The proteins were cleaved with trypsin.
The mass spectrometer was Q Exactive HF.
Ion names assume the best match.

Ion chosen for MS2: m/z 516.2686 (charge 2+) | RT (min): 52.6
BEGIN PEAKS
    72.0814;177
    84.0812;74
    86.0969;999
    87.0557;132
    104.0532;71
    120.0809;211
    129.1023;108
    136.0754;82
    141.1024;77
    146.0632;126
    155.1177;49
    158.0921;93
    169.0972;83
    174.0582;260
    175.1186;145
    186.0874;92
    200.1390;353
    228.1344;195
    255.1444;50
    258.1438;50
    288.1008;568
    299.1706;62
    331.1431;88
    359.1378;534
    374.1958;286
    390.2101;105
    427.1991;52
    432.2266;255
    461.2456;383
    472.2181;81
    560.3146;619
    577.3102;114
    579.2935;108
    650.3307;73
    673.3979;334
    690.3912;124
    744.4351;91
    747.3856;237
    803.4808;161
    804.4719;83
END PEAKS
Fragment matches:
ion	m/z
y4	560.3146
y5 +L	673.3979
y6 +A	744.4351
b1 +[Acetyl]-M	174.0582
b2 +N	288.1008
b3 +A	359.1378
b4 +L	472.2181
y1-H2O	129.1023
a1	146.0632
a3	331.1431
int(NA-CO)	158.0921
int(NA)	186.0874
int(NAL)	299.1706
immonium K-NH3	84.0812
immonium L/I	86.0969
immonium N	87.0557
immonium M	104.0532
Candidates:
1) [Acetyl]-MNALIWNK - fair
Neutral mass: 1030.523 Da